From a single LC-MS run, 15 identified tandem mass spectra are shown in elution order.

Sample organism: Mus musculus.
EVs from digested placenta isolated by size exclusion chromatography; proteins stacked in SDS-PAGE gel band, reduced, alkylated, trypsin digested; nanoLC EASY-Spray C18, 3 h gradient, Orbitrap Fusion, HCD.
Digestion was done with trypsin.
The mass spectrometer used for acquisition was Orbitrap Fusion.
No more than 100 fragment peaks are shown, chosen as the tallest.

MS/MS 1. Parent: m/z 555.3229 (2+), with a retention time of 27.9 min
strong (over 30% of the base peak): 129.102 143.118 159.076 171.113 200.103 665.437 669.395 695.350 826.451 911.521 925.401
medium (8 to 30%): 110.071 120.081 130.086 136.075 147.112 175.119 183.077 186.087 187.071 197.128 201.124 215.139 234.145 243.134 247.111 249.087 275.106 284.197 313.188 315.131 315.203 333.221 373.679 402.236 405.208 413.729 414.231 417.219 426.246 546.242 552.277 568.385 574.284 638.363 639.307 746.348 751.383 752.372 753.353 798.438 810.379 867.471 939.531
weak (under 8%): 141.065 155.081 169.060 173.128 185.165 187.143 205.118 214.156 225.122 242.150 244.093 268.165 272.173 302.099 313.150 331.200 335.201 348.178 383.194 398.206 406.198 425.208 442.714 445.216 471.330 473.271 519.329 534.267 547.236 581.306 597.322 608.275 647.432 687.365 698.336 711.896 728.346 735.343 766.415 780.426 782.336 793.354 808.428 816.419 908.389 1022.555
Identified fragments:
- y1 +K, 147.112
- y4 +PVK, 471.330
- y5 +P, 568.385
- y6 +P, 665.437
- y6²⁺, 333.221
- y7 +C[+58.0055], 826.451
- y7²⁺, 413.729
- y8 +L, 939.531
- b2 +AV, 171.113
- b3 +L, 284.197
- b4 +C[+58.0055], 445.216
- b6 +PP, 639.307
- y1-H2O, 129.102
- y1-NH3, 130.086
- y7-NH3²⁺, 405.208
- b9-H2O²⁺, 473.271
- a2, 143.118
- a4, 417.219
- internal PPPVK, 519.329
- y7²⁺ M+1, 414.231
Peptide candidates: {"AVLC[+58.0055]PPPVKK": "90%"}
Likely also present: AQLEPVASPAK (2+), giving b2 200.103, b3 313.188, y3 315.203, y4 402.236, y7 669.395, y8 798.438, y9 911.521

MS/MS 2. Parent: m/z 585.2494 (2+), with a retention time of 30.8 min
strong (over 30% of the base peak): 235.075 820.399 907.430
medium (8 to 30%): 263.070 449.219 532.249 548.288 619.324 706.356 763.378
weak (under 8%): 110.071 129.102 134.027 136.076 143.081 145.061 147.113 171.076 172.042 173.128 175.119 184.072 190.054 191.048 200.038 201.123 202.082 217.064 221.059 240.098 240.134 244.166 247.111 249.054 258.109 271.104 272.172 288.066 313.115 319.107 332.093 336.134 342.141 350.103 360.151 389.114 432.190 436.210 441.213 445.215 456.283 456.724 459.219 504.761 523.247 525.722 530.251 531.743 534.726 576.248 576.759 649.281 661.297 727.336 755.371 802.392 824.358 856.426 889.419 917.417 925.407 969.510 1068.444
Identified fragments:
- y1 +R, 175.119
- y2 +C[+58.0055], 336.134
- y3 +L, 449.219
- y4 +V, 548.288
- y5 +A, 619.324
- y6 +S, 706.356
- y7 +G, 763.378
- y8 +G, 820.399
- y9 +S, 907.430
- y10 +C[+58.0055], 1068.444
- y10²⁺, 534.726
- b2 +TC[+58.0055], 263.070
- b3 +S, 350.103
- y2-NH3, 319.107
- y3-NH3, 432.190
- y8-H2O, 802.392
- y9-H2O, 889.419
- y9-H2O²⁺, 445.215
- y10-H2O²⁺, 525.722
- b3-H2O, 332.093
- b4-H2O, 389.114
- a2, 235.075
- precursor-H2O²⁺, 576.248
- internal SG, 145.061
- internal SGG-H2O, 184.072
- internal SGG, 202.082
- internal C[+58.0055]S-CO, 221.059
- internal C[+58.0055]S, 249.054
- precursor-H2O²⁺ M+1, 576.759
Peptide candidates: {"TC[+58.0055]SGGSAVLC[+58.0055]R": "90%"}

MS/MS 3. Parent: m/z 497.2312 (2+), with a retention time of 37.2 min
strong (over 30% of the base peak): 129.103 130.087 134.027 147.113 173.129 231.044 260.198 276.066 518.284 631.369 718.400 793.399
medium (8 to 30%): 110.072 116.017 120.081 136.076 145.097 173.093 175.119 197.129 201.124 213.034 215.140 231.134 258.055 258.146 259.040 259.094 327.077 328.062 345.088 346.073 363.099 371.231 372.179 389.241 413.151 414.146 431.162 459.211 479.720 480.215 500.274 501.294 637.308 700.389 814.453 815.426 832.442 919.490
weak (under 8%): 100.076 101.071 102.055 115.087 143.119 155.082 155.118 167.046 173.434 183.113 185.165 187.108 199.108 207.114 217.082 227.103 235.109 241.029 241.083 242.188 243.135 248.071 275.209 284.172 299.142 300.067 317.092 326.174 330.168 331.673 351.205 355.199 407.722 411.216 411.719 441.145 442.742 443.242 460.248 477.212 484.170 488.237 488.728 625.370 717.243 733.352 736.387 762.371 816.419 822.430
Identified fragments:
- y1 +K, 147.113
- y2 +I, 260.198
- y3 +E, 389.241
- y4 +E, 518.284
- y5 +L, 631.369
- y6 +S, 718.400
- y7 +N, 832.442
- b2 +C[+58.0055]N, 276.066
- b3 +S, 363.099
- y1-H2O, 129.103
- y1-NH3, 130.087
- y2-H2O, 242.188
- y3-H2O, 371.231
- y4-H2O, 500.274
- y6-H2O, 700.389
- y7-H2O²⁺, 407.722
- b2-H2O, 258.055
- b2-NH3, 259.040
- b3-H2O, 345.088
- b3-NH3, 346.073
- b6-NH3, 717.243
- a1, 134.027
- a2, 248.071
- internal SL-CO, 173.129
- internal SL-H2O, 183.113
- internal SL, 201.124
- internal LE-CO, 215.140
- internal EE-H2O, 241.083
- internal LE, 243.135
- internal EE, 259.094
- internal SLE, 330.168
- internal LEE, 372.179
- internal SLEE, 459.211
- imm E, 102.055
Peptide candidates: {"C[+58.0055]NSLEEIK": "90%"}

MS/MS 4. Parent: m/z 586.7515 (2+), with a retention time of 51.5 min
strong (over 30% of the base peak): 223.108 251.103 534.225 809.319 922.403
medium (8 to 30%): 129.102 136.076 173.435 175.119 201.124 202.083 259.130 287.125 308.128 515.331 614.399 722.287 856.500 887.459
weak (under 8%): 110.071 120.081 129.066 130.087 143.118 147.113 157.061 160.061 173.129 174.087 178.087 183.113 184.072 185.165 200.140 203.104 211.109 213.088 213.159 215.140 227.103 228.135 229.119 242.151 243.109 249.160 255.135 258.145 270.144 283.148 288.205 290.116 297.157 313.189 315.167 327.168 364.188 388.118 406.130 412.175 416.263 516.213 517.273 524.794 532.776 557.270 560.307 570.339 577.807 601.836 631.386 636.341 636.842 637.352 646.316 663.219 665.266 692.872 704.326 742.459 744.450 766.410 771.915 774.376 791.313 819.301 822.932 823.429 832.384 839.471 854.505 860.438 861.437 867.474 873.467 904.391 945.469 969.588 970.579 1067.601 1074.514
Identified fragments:
- y1 +K, 147.113
- y2 +C[+58.0055], 308.128
- y4 +PE, 534.225
- y5 +M, 665.266
- y6 +G, 722.287
- y7 +S, 809.319
- y8 +L, 922.403
- b2 +SY, 251.103
- b3 +L, 364.188
- y1-H2O, 129.102
- y1-NH3, 130.087
- y2-H2O, 290.116
- y4-H2O, 516.213
- y7-H2O, 791.313
- y8-H2O, 904.391
- a2, 223.108
- internal LS-CO, 173.129
- internal LS-H2O, 183.113
- internal LS, 201.124
- internal PE, 227.103
- internal LSG, 258.145
- internal PEC[+58.0055], 388.118
- imm Y, 136.076
Peptide candidates: {"SYLSGMPEC[+58.0055]K": "90%"}

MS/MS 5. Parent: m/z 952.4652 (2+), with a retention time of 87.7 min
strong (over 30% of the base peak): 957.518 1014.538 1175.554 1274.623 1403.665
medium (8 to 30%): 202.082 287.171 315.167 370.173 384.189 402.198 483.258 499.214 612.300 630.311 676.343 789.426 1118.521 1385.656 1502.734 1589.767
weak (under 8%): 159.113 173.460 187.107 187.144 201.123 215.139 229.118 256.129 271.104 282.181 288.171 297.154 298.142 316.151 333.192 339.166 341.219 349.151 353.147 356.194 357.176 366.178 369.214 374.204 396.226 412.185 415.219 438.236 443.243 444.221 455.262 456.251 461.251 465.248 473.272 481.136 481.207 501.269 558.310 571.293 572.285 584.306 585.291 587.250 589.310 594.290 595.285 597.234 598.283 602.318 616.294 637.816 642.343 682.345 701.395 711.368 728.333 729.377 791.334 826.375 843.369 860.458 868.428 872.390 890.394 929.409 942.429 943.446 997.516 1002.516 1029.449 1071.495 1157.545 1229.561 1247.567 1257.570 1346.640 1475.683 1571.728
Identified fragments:
- y2 +WK, 333.192
- y3 +Q, 461.251
- y4 +Q, 589.310
- y5 +S, 676.343
- y6 +L, 789.426
- y7 +A, 860.458
- y8 +P, 957.518
- y9 +G, 1014.538
- y10 +C[+58.0055], 1175.554
- y11 +V, 1274.623
- y11²⁺, 637.816
- y12 +E, 1403.665
- y13 +V, 1502.734
- y14 +S, 1589.767
- b3 +SGG, 202.082
- b4 +L, 315.167
- b5 +S, 402.198
- b6 +V, 501.269
- b7 +E, 630.311
- b8 +V, 729.377
- b9 +C[+58.0055], 890.394
- b16, 1571.728
- y3-H2O, 443.243
- y3-NH3, 444.221
- y4-H2O, 571.293
- y4-NH3, 572.285
- y9-NH3, 997.516
- y10-H2O, 1157.545
- y12-H2O, 1385.656
- b4-H2O, 297.154
- b5-H2O, 384.189
- b6-H2O, 483.258
- b7-H2O, 612.300
- b8-H2O, 711.368
- b9-H2O, 872.390
- b10-H2O, 929.409
- a4, 287.171
- a5, 374.204
- a6, 473.272
- a7, 602.318
- internal SV-CO, 159.113
- internal SV, 187.107
- internal LS, 201.123
- internal VE, 229.118
- internal PAL, 282.181
- internal SVE-H2O, 298.142
- internal SVE, 316.151
- internal PALS, 369.214
- internal SVEV, 415.219
- a4 M+1, 288.171
Peptide candidates: {"SGGLSVEVC[+58.0055]GPALSQQWK": "90%"}

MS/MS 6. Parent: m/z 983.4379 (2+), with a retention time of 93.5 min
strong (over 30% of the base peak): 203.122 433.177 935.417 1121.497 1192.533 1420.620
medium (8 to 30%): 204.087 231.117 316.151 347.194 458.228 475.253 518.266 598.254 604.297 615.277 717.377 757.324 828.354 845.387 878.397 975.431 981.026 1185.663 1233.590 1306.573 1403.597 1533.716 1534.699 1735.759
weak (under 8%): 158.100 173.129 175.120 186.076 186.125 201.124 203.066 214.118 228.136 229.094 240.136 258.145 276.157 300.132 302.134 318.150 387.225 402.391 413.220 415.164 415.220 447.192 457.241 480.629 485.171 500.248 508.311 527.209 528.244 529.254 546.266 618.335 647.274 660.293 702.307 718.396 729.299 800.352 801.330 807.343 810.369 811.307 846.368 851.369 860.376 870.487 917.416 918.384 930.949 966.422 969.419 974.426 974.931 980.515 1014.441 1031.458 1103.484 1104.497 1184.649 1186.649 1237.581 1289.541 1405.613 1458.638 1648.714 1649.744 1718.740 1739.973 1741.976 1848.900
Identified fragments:
- y2 +EK, 276.157
- y3 +A, 347.194
- y4 +Q, 475.253
- y5 +E, 604.297
- y6 +L, 717.377
- y7 +C[+58.0055], 878.397
- y8 +G, 935.417
- y9 +W, 1121.497
- y10 +A, 1192.533
- y11 +N, 1306.573
- y12 +N, 1420.620
- y13 +I, 1533.716
- y14 +D, 1648.714
- y15 +S, 1735.759
- b2 +MV, 231.117
- b3 +S, 318.150
- b4 +D, 433.177
- b5 +I, 546.266
- b8 +NNA, 845.387
- b9 +W, 1031.458
- y2-H2O, 258.145
- y4-H2O, 457.241
- y4-NH3, 458.228
- y7-H2O, 860.376
- y8-H2O, 917.416
- y8-NH3, 918.384
- y9-H2O, 1103.484
- y11-NH3, 1289.541
- y12-NH3, 1403.597
- y12-NH3²⁺, 702.307
- y15-NH3, 1718.740
- b4-H2O, 415.164
- b5-H2O, 528.244
- b7-NH3, 757.324
- b8-NH3, 828.354
- b9-NH3, 1014.441
- a2, 203.122
- a5, 518.266
- precursor-H2O²⁺, 974.426
- precursor-NH3²⁺, 974.931
- internal SD, 203.066
- internal IN, 228.136
- internal NN, 229.094
- internal NNA, 300.132
- internal VSD, 302.134
- internal SDI, 316.151
- internal INNA, 413.220
- internal VSDI, 415.220
- b5-H2O M+1, 529.254
- precursor-NH3²⁺ M+1, 975.431
- y9-H2O M+1, 1104.497
- y13 M+1, 1534.699
- y14 M+1, 1649.744
Peptide candidates: {"MVSDINNAWGC[+58.0055]LEQAEK": "90%"}

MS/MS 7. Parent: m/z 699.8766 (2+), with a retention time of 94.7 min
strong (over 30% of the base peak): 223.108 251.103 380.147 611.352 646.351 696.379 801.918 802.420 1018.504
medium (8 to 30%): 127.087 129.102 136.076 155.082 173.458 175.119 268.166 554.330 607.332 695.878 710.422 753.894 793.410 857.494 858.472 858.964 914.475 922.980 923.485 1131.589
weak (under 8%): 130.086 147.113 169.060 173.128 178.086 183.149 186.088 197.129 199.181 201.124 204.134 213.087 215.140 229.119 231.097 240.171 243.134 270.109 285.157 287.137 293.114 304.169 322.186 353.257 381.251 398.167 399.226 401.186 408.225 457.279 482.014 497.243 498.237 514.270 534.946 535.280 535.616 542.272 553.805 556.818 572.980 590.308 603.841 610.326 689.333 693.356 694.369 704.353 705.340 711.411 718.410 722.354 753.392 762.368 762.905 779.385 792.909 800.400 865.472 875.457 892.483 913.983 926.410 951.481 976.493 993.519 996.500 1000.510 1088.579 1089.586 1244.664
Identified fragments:
- y1 +K, 147.113
- y2 +G, 204.134
- y5 +PGV, 457.279
- y6 +P, 554.330
- y7 +G, 611.352
- y8 +V, 710.422
- y9 +F, 857.494
- y10 +C[+58.0055], 1018.504
- y11 +L, 1131.589
- y12 +I, 1244.664
- b2 +GP, 155.082
- b3 +I, 268.166
- b4 +L, 381.251
- b6 +C[+58.0055]F, 689.333
- y1-H2O, 129.102
- y1-NH3, 130.086
- a2, 127.087
- a3, 240.171
- a4, 353.257
- internal FVG, 304.169
- internal PPGVG, 408.225
Peptide candidates: {"GPILC[+58.0055]FVGPPGVGK": "90%"}

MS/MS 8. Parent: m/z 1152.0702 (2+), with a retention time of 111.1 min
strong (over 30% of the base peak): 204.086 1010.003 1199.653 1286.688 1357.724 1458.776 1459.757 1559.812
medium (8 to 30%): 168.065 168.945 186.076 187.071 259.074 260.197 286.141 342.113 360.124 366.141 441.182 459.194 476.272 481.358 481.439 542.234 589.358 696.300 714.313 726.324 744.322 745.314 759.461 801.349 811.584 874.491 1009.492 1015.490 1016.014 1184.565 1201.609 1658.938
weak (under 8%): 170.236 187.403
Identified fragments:
- y2 +LK, 260.197
- y4 +SE, 476.272
- y5 +L, 589.358
- y7 +AV, 759.461
- y8 +D, 874.491
- y11 +PLD, 1199.653
- y12 +S, 1286.688
- y13 +A, 1357.724
- y14 +T, 1458.776
- y15 +T, 1559.812
- y19²⁺, 1009.492
- b2 +GE, 187.071
- b3 +V, 286.141
- b7, 744.322
- b7-H2O, 726.324
- internal PC[+58.0055], 259.074
- internal PC[+58.0055]T-H2O, 342.113
- internal PC[+58.0055]T, 360.124
- internal VPC[+58.0055]T, 459.194
- b7 M+1, 745.314
- y19²⁺ M+1, 1010.003
- y14 M+1, 1459.757
Peptide candidates: {"GEVPC[+58.0055]TVTTASPLDDAVLSELK": "90%"}

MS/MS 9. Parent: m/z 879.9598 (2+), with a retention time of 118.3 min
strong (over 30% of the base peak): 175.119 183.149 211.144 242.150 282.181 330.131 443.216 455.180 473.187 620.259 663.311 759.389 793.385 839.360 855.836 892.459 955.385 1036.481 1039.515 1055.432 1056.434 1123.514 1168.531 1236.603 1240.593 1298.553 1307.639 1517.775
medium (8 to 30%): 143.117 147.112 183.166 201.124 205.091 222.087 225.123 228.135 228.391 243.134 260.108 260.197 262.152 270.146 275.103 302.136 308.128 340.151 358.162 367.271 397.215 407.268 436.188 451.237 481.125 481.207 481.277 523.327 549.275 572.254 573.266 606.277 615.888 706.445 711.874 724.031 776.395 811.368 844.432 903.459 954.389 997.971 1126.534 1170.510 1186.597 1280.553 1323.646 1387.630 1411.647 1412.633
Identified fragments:
- y1 +K, 147.112
- y2 +C[+58.0055], 308.128
- y4 +GA, 436.188
- y5 +I, 549.275
- y6 +N, 663.311
- y7 +L, 776.395
- y9 +C[+58.0055]V, 1036.481
- y10 +S, 1123.514
- y11 +L, 1236.603
- y12 +A, 1307.639
- y14 +PI, 1517.775
- y14²⁺, 759.389
- b2 +LQ, 242.150
- b5 +PIA, 523.327
- b2-NH3, 225.123
- internal PIA, 282.181
Peptide candidates: {"LQPIALSC[+58.0055]VLNIGAC[+58.0055]K": "90%"}

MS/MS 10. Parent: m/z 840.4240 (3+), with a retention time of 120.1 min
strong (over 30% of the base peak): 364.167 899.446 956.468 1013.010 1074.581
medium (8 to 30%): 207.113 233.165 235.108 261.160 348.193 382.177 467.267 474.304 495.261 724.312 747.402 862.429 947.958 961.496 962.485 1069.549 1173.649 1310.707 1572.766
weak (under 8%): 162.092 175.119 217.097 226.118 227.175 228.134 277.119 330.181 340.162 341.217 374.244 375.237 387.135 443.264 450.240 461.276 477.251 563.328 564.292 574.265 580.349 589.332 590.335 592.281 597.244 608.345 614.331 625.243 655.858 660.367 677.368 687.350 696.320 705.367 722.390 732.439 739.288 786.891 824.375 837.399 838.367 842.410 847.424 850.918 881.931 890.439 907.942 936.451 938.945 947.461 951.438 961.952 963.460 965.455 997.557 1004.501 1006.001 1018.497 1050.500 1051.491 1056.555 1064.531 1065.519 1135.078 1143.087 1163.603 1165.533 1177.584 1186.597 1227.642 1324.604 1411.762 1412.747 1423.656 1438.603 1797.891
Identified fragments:
- y1 +R, 175.119
- y3 +LS, 375.237
- y4 +V, 474.304
- y5 +D, 589.332
- y6 +A, 660.367
- y7 +S, 747.402
- y8 +D, 862.429
- y9 +V, 961.496
- y10 +I, 1074.581
- y11 +V, 1173.649
- y12 +H, 1310.707
- y12²⁺, 655.858
- y13 +T, 1411.762
- y14 +C[+58.0055], 1572.766
- y14²⁺, 786.891
- y15²⁺ +Q, 850.918
- y16 +P, 1797.891
- y16²⁺, 899.446
- y17²⁺ +N, 956.468
- y18²⁺ +L, 1013.010
- y19²⁺ +L, 1069.549
- y20²⁺ +F, 1143.087
- y21²⁺ +S, 1186.597
- b2 +FS, 235.108
- b3 +F, 382.177
- b4 +L, 495.261
- b5 +L, 608.345
- b6 +N, 722.390
- y15-NH3²⁺, 842.410
- y16-H2O²⁺, 890.439
- y17-NH3²⁺, 947.958
- y18-NH3²⁺, 1004.501
- b2-H2O, 217.097
- b3-H2O, 364.167
- b4-H2O, 477.251
- b5-H2O, 590.335
- b6-NH3, 705.367
- a2, 207.113
- a4, 467.267
- a5, 580.349
- internal PQ, 226.118
- internal LL, 227.175
- internal LN, 228.134
- internal FL-CO, 233.165
- internal FL, 261.160
- internal SFL-H2O, 330.181
- internal NPQ, 340.162
- internal LLN, 341.217
- internal SFL, 348.193
- internal FLL, 374.244
- internal PQC[+58.0055], 387.135
- internal SFLL, 461.276
- internal PQC[+58.0055]TH, 625.243
- internal PQC[+58.0055]THV, 724.312
- y9 M+1, 962.485
- y13 M+1, 1412.747
Peptide candidates: {"FSFLLNPQC[+58.0055]THVIVDSADVLSR": "90%"}

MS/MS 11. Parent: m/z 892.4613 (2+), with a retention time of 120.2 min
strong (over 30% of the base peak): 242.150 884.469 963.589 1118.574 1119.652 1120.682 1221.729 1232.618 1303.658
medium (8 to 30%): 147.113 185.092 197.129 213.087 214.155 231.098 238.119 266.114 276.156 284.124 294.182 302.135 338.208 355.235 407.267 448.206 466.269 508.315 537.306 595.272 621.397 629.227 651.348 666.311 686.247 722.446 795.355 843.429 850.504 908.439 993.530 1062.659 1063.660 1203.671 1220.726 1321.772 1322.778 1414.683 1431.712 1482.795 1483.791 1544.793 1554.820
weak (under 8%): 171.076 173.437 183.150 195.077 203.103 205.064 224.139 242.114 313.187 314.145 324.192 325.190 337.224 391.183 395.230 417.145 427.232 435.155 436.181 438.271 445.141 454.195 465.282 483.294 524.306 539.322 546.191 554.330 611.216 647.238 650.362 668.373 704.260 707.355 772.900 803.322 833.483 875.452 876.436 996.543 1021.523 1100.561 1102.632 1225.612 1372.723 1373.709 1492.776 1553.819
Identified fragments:
- y1 +K, 147.113
- y2 +F, 294.182
- y3 +L, 407.267
- y4 +T, 508.315
- y5 +L, 621.397
- y6 +T, 722.446
- y7 +Q, 850.504
- y8 +L, 963.589
- y9 +V, 1062.659
- y11 +TG, 1220.726
- y12 +T, 1321.772
- y13 +C[+58.0055], 1482.795
- y14 +A, 1553.819
- b2 +ET, 231.098
- b3 +A, 302.135
- y7-NH3, 833.483
- b2-H2O, 213.087
- b3-H2O, 284.124
- b4-H2O, 445.141
- b5-H2O, 546.191
- b6-H2O, 647.238
- b7-H2O, 704.260
- b8-H2O, 803.322
- a2, 203.103
- internal TAC[+58.0055]T, 435.155
- y9 M+1, 1063.660
- y11 M+1, 1221.729
- y12 M+1, 1322.778
- y13 M+1, 1483.791
Peptide candidates: {"ETAC[+58.0055]TTGVLQTLTLFK": "90%"}

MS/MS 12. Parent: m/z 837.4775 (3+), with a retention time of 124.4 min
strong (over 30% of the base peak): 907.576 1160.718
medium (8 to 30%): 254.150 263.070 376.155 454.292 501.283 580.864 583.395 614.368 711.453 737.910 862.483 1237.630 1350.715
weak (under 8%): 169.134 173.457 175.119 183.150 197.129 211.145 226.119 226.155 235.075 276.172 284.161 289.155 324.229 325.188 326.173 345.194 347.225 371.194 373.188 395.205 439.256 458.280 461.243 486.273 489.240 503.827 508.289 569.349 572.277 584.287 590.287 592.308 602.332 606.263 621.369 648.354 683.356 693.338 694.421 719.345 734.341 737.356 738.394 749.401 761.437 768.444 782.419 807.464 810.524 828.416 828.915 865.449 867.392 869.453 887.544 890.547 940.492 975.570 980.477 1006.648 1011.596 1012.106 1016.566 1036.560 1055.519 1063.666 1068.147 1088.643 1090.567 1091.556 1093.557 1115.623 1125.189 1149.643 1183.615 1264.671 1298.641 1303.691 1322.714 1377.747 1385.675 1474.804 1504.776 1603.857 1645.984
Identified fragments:
- y1 +R, 175.119
- y5, 583.395
- y6 +Q, 711.453
- y7 +V, 810.524
- y8 +P, 907.576
- y8²⁺, 454.292
- y9 +V, 1006.648
- y9²⁺, 503.827
- y10 +G, 1063.666
- y11 +P, 1160.718
- y11²⁺, 580.864
- y16, 1645.984
- y17²⁺ +K, 887.544
- y19²⁺ +TF, 1011.596
- y20²⁺ +I, 1068.147
- b2 +TC[+58.0055], 263.070
- b3 +L, 376.155
- b4 +I, 489.240
- b5 +T, 590.287
- b6 +F, 737.356
- b7 +K, 865.449
- b10 +PGA, 1090.567
- b11 +F, 1237.630
- b12 +I, 1350.715
- b15 +PGV, 1603.857
- y6-NH3, 694.421
- y8-NH3, 890.547
- b5-H2O, 572.277
- b6-H2O, 719.345
- a2, 235.075
- a4, 461.243
- a12, 1322.714
- internal VP-CO, 169.134
- internal IP-CO, 183.150
- internal VP, 197.129
- internal IP, 211.145
- internal QP, 226.119
- internal KP, 226.155
- internal PGV, 254.150
- internal FK, 276.172
- internal PVQ, 325.188
- internal PGAF, 373.188
- internal PGAFI, 486.273
- y19²⁺ M+1, 1012.106
- b10 M+1, 1091.556
Peptide candidates: {"TC[+58.0055]LITFKPGAFIPGVPVQPVVLR": "90%"}
Likely also present: AEPIDIQTWILGYR (2+), giving y3 395.205, y4 508.289, y5 621.369, y6 807.464, y8 1036.560, y9 1149.643, y10 1264.671, y11 1377.747, y12 1474.804

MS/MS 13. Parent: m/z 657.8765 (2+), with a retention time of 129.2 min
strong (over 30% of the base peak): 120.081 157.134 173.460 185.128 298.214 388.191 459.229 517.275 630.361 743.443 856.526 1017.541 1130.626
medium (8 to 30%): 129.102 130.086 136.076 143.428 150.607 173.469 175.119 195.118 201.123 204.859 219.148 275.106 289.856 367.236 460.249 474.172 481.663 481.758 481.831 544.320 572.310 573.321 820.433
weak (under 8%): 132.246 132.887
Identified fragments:
- y1 +R, 175.119
- y4 +GVE, 460.249
- y5 +G, 517.275
- y6 +L, 630.361
- y7 +L, 743.443
- y8 +L, 856.526
- y9 +C[+58.0055], 1017.541
- y10 +L, 1130.626
- b2 +AI, 185.128
- b3 +L, 298.214
- b4 +C[+58.0055], 459.229
- b5 +L, 572.310
- a2, 157.134
- a5, 544.320
- internal LC[+58.0055], 275.106
- internal ILC[+58.0055], 388.191
- b5 M+1, 573.321
Peptide candidates: {"AILC[+58.0055]LLLGGVER": "90%"}

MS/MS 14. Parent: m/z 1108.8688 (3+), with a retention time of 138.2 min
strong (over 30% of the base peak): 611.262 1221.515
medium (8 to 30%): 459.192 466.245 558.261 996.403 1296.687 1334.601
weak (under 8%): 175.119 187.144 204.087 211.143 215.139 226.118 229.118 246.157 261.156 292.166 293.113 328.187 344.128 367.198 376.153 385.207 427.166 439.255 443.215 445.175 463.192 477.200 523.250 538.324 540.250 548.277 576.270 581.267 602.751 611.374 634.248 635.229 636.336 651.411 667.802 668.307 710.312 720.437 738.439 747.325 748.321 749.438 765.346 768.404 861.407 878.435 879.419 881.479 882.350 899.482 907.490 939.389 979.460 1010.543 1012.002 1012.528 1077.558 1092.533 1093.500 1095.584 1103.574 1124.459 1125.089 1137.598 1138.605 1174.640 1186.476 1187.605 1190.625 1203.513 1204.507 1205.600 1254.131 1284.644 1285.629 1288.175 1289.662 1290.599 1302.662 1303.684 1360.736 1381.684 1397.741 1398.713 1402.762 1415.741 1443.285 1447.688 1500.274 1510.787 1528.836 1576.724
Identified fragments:
- y1 +R, 175.119
- y2 +A, 246.157
- y4 +GY, 466.245
- y5 +D, 581.267
- y6 +E, 710.312
- y8 +GD, 882.350
- y9 +G, 939.389
- y10 +G, 996.403
- y11 +Q, 1124.459
- y12 +P, 1221.515
- y12²⁺, 611.262
- y13 +I, 1334.601
- y13²⁺, 667.802
- y14 +I, 1447.688
- y15 +E, 1576.724
- b2 +TI, 215.139
- b3 +C[+58.0055], 376.153
- b4 +T, 477.200
- b5 +V, 576.270
- b8 +PII, 899.482
- y12-H2O, 1203.513
- y12-NH3²⁺, 602.751
- b4-H2O, 459.192
- b5-H2O, 558.261
- b7-H2O, 768.404
- b8-H2O, 881.479
- b10-H2O, 1095.584
- a2, 187.144
- a5, 548.277
- internal PI, 211.143
- internal PQ, 226.118
- internal ID, 229.118
- internal YE, 293.113
- internal IDV, 328.187
- internal PIID, 439.255
- internal PIIDV, 538.324
- internal PIIDVI, 651.411
- y13²⁺ M+1, 668.307
- y12-H2O M+1, 1204.507
Peptide candidates: {"TIC[+58.0055]TVPIIDVISGNTYEIIPQGGGDEDGYAR": "90%"}

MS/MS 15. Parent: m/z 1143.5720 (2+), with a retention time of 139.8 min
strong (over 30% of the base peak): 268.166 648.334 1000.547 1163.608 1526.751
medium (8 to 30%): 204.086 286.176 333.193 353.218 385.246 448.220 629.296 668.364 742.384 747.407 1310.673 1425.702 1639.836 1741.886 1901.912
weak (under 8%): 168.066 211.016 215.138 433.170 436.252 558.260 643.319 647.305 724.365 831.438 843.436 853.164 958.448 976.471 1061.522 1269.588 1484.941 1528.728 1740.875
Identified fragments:
- y2 +WK, 333.193
- y3 +D, 448.220
- y5 +TV, 648.334
- y6 +V, 747.407
- y9 +PGV, 1000.547
- y10 +Y, 1163.608
- y11 +F, 1310.673
- y12 +D, 1425.702
- y13 +T, 1526.751
- y14 +I, 1639.836
- y15 +T, 1740.875
- y16 +C[+58.0055], 1901.912
- b3 +ATL, 286.176
- b4 +V, 385.246
- b6 +C[+58.0055]T, 647.305
- b9 +ITD, 976.471
- b3-H2O, 268.166
- b6-H2O, 629.296
- b7-H2O, 742.384
- b8-H2O, 843.436
- b9-H2O, 958.448
- internal TL, 215.138
- internal PGVV, 353.218
Peptide candidates: {"ATLVC[+58.0055]TITDFYPGVVTVDWK": "90%"}